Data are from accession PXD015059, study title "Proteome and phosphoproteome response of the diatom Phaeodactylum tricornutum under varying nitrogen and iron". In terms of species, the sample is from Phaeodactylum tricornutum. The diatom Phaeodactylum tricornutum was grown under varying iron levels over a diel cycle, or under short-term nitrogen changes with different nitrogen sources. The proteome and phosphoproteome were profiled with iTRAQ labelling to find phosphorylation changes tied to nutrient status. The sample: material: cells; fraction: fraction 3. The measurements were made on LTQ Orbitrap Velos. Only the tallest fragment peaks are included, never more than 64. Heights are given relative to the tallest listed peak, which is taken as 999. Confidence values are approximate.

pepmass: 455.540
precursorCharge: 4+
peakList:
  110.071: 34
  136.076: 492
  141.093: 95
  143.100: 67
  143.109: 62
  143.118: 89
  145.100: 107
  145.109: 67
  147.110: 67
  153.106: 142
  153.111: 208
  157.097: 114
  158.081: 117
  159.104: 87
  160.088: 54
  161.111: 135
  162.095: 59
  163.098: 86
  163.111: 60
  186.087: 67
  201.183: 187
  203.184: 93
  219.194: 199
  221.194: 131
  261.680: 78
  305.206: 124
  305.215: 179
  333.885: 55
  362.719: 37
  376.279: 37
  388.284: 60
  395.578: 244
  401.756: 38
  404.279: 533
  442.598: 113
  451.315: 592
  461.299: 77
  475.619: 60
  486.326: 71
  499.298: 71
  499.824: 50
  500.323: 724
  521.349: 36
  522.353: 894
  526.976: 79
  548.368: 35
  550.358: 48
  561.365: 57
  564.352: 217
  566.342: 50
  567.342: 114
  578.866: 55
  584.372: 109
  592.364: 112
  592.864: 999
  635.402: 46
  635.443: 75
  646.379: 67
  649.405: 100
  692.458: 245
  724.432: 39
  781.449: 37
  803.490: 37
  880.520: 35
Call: (itraq8)-VYK(itraq8)QGLAK(itraq8), probability 99%
Elemental formula: C63[13C]21H143N20[15N]3O20
Monoisotopic mass: 1818.1495 Da
Fragment assignments: 451.315 -> y1+ +K(itraq8), 522.353 -> y2+ +A, 261.680 -> y2++, 692.458 -> y4+ +GL, 404.279 -> b1+ +(itraq8)-V, 567.342 -> b2+ +Y, 500.323 -> b3++ +K(itraq8), 564.352 -> b4++ +Q, 592.864 -> b5++ +G, 649.405 -> b6++ +L, 803.490 -> y5-NH3+, 186.087 -> int(QG), 561.365 -> int(K(itraq8)Q), 724.432 -> int(YK(itraq8)Q), 781.449 -> int(YK(itraq8)QG), 136.076 -> imm. Y, 305.215 -> intact tag